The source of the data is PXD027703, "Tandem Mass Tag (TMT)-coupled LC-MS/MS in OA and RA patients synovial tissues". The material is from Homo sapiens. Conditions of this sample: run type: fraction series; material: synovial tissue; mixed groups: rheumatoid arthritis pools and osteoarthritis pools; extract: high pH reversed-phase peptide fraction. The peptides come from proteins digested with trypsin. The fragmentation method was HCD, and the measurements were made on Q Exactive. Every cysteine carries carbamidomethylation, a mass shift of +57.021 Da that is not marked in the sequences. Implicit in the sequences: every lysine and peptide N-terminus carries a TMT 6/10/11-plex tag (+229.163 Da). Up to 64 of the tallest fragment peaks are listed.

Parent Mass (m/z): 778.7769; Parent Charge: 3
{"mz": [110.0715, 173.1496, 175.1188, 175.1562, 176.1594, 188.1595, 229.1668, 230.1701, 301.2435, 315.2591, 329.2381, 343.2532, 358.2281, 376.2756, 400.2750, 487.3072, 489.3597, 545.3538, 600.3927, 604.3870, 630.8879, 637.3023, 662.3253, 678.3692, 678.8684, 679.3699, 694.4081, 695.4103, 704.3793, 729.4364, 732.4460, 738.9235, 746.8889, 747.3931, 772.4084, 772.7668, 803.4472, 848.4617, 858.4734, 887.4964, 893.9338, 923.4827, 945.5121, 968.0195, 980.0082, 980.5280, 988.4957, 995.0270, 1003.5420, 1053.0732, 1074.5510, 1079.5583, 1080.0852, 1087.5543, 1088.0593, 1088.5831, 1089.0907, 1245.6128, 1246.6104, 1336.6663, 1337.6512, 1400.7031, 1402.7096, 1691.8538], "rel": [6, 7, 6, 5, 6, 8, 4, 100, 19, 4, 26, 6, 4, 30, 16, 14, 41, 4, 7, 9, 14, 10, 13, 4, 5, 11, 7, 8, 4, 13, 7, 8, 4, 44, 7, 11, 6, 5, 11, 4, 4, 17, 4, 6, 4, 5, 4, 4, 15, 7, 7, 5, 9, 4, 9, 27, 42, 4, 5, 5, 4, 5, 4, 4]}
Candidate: VASLEESEGNKQDLK (secure)
Modified residues: only the fixed ones | Calculated monoisotopic mass: 2333.3047 Da | Precursor mass error: +1.8 ppm | Matched intensity: 57% | Bond coverage: 13 of 14 | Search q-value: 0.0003 | Protein: Cytoskeleton-associated protein 4 (CKAP4, Q07065) | Order not shown by the fragments: G9-N10
Fragment assignments: 376.2756 y1 +K, 489.3597 y2 +L, 604.3870 y3 +D, 732.4460 y4 +Q, 545.3538 y5(2+) +K, 630.8879 y7(2+) +GN, 695.4103 y8(2+) +E, 738.9235 y9(2+) +S, 803.4472 y10(2+) +E, 968.0195 y13(2+) +SLE, 1003.5420 y14(2+) +A, 329.2381 b1 +V, 400.2750 b2 +A, 487.3072 b3 +S, 600.3927 b4 +L, 729.4364 b5 +E, 858.4734 b6 +E, 945.5121 b7 +S, 1074.5510 b8 +E, 1245.6128 b10 +GN, 923.4827 b13(2+) +KQD, 995.0270 y14-NH3(2+), 301.2435 a1, 772.7668 p-H2O(3+), 230.1701 intact tag, 1246.6104 b10 iso1